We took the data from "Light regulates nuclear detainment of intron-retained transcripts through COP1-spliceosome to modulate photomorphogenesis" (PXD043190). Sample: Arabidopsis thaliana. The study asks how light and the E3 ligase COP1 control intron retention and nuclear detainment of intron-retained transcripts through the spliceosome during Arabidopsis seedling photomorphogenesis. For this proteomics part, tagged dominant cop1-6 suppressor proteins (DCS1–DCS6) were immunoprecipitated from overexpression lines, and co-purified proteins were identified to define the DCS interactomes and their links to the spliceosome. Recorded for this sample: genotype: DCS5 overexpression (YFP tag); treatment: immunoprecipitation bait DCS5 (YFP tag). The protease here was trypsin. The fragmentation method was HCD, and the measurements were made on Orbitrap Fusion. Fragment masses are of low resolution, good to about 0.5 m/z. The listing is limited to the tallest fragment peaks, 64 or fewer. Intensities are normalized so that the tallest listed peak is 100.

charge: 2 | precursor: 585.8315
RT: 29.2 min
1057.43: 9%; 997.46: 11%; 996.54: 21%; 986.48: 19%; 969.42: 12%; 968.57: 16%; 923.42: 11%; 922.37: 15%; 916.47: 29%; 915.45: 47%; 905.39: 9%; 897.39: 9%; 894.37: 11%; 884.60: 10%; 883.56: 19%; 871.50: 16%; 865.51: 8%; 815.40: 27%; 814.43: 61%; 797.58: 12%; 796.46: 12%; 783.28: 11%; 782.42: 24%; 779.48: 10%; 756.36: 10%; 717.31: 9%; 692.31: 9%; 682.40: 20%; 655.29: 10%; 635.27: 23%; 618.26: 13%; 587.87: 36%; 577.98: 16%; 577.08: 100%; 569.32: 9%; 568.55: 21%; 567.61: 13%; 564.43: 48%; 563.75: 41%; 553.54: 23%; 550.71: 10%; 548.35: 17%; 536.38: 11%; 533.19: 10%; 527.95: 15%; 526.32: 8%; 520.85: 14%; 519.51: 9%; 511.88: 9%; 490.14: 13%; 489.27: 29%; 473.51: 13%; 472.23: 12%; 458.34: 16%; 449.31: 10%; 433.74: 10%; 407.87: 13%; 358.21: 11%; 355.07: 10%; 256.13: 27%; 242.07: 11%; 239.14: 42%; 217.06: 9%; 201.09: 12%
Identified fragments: 489.27 is y4; 618.26 is y5 +E; 717.31 is y6 +V; 814.43 is y7 +P; 407.87 is y7^2; 915.45 is y8 +T; 458.34 is y8^2; 256.13 is b2 +VR; 682.40 is b6; 796.46 is b7 +N; 883.56 is b8 +S; 996.54 is b9 +L; 358.21 is y3-NH3; 472.23 is y4-NH3; 239.14 is b2-NH3; 865.51 is b8-H2O; 536.38 is y9^2 or b5-NH3; 577.08 is prec-H2O^2; 815.40 is y7 iso1; 884.60 is b8 iso1; 916.47 is y8 iso1; 997.46 is b9 iso1
Shortlist:
#1 VRTPVENSLR [0.99]
Matched intensity: 47%
Backbone bonds with an ion: 8 of 9
Observed mass: 1169.648 Da
Residues whose order the peaks leave open: V1-R2